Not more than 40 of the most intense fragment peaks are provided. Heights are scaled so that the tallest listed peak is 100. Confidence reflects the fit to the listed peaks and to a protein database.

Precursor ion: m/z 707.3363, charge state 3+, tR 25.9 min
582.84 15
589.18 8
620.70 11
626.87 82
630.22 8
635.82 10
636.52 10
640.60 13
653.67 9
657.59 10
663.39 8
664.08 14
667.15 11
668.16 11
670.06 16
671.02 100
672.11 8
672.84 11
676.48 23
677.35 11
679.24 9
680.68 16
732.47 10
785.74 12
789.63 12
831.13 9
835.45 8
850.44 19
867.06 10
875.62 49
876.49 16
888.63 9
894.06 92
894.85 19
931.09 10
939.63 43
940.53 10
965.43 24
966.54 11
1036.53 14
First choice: LEKD(cam)NAIDKADTC(cam)ENQAK
P(correct): 65%
Also possible: LEKDNAID(cam)KADTC(cam)ENQAK (5%); (cam)-LEKDNAIDKADTC(cam)ENQAK (5%)
These differ only in where the modification sits.
Precursor neutral mass: 2118.987 Da
Fragment assignments for the leading candidate:
m/z 582.84: y10 2+
m/z 589.18: y5
m/z 626.87: y16 3+ or b11-H2O 2+
m/z 635.82: b11 2+
m/z 640.60: y11 2+
m/z 789.63: y14 2+
m/z 831.13: b14 2+
m/z 850.44: y7
m/z 875.62: y15 2+
m/z 939.63: y16 2+
m/z 965.43: y8
m/z 966.54: y8 isotope
m/z 1036.53: y9

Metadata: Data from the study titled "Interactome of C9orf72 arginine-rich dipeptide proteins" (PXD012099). Material from Drosophila melanogaster was analysed. The sample was digested using trypsin. The mass spectrometer used was LTQ Orbitrap Velos, with CID as the fragmentation method. Low-resolution MS/MS; allow 0.5 m/z on fragment masses.